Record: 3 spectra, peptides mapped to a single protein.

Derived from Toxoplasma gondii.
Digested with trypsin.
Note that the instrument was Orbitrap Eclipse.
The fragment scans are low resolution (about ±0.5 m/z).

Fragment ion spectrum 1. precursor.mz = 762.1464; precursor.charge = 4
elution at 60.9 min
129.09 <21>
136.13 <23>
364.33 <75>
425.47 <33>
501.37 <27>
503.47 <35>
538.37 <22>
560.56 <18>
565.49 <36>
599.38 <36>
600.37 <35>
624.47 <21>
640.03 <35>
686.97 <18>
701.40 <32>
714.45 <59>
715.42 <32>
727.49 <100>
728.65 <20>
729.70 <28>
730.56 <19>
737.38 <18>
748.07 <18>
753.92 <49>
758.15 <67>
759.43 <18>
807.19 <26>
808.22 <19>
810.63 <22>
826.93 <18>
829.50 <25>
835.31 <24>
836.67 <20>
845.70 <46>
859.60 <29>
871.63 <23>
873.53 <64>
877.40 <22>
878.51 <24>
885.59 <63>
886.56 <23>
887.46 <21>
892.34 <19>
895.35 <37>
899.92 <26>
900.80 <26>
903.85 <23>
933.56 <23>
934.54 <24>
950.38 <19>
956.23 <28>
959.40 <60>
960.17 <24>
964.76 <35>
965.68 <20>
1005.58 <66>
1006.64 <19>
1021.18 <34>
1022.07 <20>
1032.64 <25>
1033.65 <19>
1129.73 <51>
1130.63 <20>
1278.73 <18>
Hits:
* LREISDYQLEADKLNQPFGTPEKPTR [0.99]
Fragment annotation:
129.09 <21> ?
136.13 <23> imm. Y
364.33 <75> y6^2
425.47 <33> ?
501.37 <27> y4
503.47 <35> b8^2
538.37 <22> y14^3
560.56 <18> ?
565.49 <36> y10^2
599.38 <36> b5
600.37 <35> ?
624.47 <21> b10^2
640.03 <35> b16^3
686.97 <18> ?
701.40 <32> ?
714.45 <59> b6
715.42 <32> b6 isotope
727.49 <100> y6
728.65 <20> y6 isotope
729.70 <28> ?
730.56 <19> ?
737.38 <18> ?
748.07 <18> ?
753.92 <49> ?
758.15 <67> ?
759.43 <18> ?
807.19 <26> y14^2
808.22 <19> ?
810.63 <22> ?
826.93 <18> ?
829.50 <25> ?
835.31 <24> ?
836.67 <20> ?
845.70 <46> y22^3
859.60 <29> b7-H2O
871.63 <23> ?
873.53 <64> ?
877.40 <22> b7 or y23-H2O^3
878.51 <24> ?
885.59 <63> y8
886.56 <23> y8 isotope
887.46 <21> ?
892.34 <19> ?
895.35 <37> b15^2
899.92 <26> y16^2
900.80 <26> ?
903.85 <23> ?
933.56 <23> ?
934.54 <24> ?
950.38 <19> ?
956.23 <28> ?
959.40 <60> b16^2
960.17 <24> ?
964.76 <35> y17^2
965.68 <20> ?
1005.58 <66> b8
1006.64 <19> b8 isotope
1021.18 <34> y18^2
1022.07 <20> ?
1032.64 <25> y9
1033.65 <19> y9 isotope
1129.73 <51> y10
1130.63 <20> y10 isotope
1278.73 <18> ?

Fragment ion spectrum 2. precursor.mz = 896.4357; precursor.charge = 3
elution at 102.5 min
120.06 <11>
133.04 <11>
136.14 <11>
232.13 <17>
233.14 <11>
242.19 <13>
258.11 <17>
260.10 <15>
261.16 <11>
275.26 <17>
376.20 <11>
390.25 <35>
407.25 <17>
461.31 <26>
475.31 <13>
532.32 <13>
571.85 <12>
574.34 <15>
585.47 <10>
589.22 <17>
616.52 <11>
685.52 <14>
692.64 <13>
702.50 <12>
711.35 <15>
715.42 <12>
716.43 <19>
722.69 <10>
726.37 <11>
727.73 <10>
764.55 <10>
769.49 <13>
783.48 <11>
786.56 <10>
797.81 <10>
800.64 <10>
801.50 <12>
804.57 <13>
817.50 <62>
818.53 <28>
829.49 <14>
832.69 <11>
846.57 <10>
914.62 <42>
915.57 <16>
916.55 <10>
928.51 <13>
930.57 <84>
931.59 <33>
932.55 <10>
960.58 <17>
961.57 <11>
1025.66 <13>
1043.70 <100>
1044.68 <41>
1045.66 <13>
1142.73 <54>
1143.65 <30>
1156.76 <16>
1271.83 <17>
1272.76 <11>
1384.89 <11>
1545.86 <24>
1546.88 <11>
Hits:
* VDPYGGPDELVGDC(cam)AVLLDQLADQK [0.99]
Fragment annotation:
120.06 <11> ?
133.04 <11> ?
136.14 <11> imm. Y
232.13 <17> ?
233.14 <11> ?
242.19 <13> ?
258.11 <17> ?
260.10 <15> ?
261.16 <11> ?
275.26 <17> y2
376.20 <11> ?
390.25 <35> y3
407.25 <17> ?
461.31 <26> y4
475.31 <13> b4
532.32 <13> b5
571.85 <12> y10^2 or b11^2
574.34 <15> y5
585.47 <10> ?
589.22 <17> b6
616.52 <11> ?
685.52 <14> ?
692.64 <13> ?
702.50 <12> y6
711.35 <15> ?
715.42 <12> ?
716.43 <19> ?
722.69 <10> ?
726.37 <11> ?
727.73 <10> ?
764.55 <10> b15-H2O^2 or y14-H2O^2
769.49 <13> ?
783.48 <11> b8-H2O
786.56 <10> ?
797.81 <10> ?
800.64 <10> ?
801.50 <12> b8
804.57 <13> ?
817.50 <62> y7
818.53 <28> y7 isotope
829.49 <14> ?
832.69 <11> ?
846.57 <10> ?
914.62 <42> ?
915.57 <16> ?
916.55 <10> ?
928.51 <13> ?
930.57 <84> y8
931.59 <33> y8 isotope
932.55 <10> ?
960.58 <17> ?
961.57 <11> ?
1025.66 <13> y9-H2O
1043.70 <100> y9
1044.68 <41> y9 isotope
1045.66 <13> ?
1142.73 <54> y10
1143.65 <30> y10 isotope
1156.76 <16> ?
1271.83 <17> ?
1272.76 <11> ?
1384.89 <11> ?
1545.86 <24> y14
1546.88 <11> y14 isotope

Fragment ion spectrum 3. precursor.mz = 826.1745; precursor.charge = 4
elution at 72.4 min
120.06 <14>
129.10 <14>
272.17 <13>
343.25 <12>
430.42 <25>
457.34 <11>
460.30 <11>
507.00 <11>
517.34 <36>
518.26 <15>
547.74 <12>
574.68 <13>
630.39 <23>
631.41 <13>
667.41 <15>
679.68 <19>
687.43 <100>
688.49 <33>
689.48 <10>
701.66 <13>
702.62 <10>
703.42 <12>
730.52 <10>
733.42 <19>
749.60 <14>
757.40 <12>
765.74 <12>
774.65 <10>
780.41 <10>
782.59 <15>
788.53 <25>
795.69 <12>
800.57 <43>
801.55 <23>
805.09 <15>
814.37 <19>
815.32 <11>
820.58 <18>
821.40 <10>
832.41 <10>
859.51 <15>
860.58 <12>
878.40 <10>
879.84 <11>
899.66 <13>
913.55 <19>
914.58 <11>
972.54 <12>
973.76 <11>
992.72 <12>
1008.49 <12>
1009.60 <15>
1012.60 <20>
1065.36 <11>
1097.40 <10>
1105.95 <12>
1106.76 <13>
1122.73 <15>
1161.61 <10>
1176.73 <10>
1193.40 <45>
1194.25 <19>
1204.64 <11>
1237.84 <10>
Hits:
* VVHGNELSTATGAYM(ox)PLKVEDSSVLGLSSAPR [0.99]
Fragment annotation:
120.06 <14> ?
129.10 <14> ?
272.17 <13> y2
343.25 <12> y3
430.42 <25> y4
457.34 <11> ?
460.30 <11> ?
507.00 <11> ?
517.34 <36> y5
518.26 <15> y5 isotope
547.74 <12> ?
574.68 <13> ?
630.39 <23> y6
631.41 <13> ?
667.41 <15> ?
679.68 <19> ?
687.43 <100> y7
688.49 <33> y7 isotope
689.48 <10> ?
701.66 <13> ?
702.62 <10> ?
703.42 <12> ?
730.52 <10> ?
733.42 <19> ?
749.60 <14> b7
757.40 <12> ?
765.74 <12> ?
774.65 <10> b15^2
780.41 <10> ?
782.59 <15> ?
788.53 <25> ?
795.69 <12> ?
800.57 <43> y8
801.55 <23> y8 isotope
805.09 <15> ?
814.37 <19> ?
815.32 <11> ?
820.58 <18> ?
821.40 <10> ?
832.41 <10> ?
859.51 <15> ?
860.58 <12> ?
878.40 <10> y17^2
879.84 <11> b17^2
899.66 <13> y9
913.55 <19> ?
914.58 <11> ?
972.54 <12> ?
973.76 <11> ?
992.72 <12> ?
1008.49 <12> b10
1009.60 <15> ?
1012.60 <20> ?
1065.36 <11> ?
1097.40 <10> y21^2
1105.95 <12> ?
1106.76 <13> ?
1122.73 <15> ?
1161.61 <10> ?
1176.73 <10> ?
1193.40 <45> b23-H2O^2
1194.25 <19> ?
1204.64 <11> ?
1237.84 <10> ?

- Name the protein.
  Multi-pass transmembrane protein (TGME49_267620, A0A125YH16).

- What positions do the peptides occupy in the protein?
  VDPYGGPDELVGDCAVLLDQLADQK (225-249), LREISDYQLEADKLNQPFGTPEKPTR (293-318), VVHGNELSTATGAYMPLKVEDSSVLGLSSAPR (463-494).

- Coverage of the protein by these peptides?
  Coverage 16% (83/508 residues).